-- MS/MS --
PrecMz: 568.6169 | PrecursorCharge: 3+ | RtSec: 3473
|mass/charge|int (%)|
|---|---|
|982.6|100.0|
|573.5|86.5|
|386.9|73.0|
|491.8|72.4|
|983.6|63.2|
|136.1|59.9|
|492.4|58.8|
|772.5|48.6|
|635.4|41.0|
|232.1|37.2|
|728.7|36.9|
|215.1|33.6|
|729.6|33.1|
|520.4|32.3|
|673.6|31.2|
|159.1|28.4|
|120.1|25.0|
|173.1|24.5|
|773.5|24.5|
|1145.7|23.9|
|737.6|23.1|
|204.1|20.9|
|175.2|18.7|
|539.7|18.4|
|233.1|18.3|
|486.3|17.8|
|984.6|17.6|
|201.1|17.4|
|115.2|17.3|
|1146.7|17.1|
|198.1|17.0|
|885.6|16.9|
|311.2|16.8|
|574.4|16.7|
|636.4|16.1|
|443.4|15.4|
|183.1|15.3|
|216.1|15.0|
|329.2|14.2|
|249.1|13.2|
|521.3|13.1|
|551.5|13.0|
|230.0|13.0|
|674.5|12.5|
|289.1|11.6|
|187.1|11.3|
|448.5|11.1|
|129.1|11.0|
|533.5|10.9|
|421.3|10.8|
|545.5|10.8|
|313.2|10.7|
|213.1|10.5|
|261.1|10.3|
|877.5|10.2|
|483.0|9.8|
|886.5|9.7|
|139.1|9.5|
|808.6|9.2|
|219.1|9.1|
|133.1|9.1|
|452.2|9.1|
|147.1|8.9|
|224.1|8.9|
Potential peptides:
- ATGKDSPC(cam)LSIAGPSSR	tentative
Precursor neutral mass: 1702.829 Da
Peaks accounted for:
173.1  b2
175.2  y1
230.0  b3
329.2  b7(2+)
492.4  y14(3+)
673.6  y13(2+)

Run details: Species sampled: Homo sapiens. Conditions of this sample: strain: HEK293T; material: cells; extract: GFP-Trap immunoprecipitation. The peptides result from digestion with trypsin. Which instrument and fragmentation? Orbitrap Fusion and HCD. Low-resolution MS/MS; allow 0.5 m/z on fragment masses.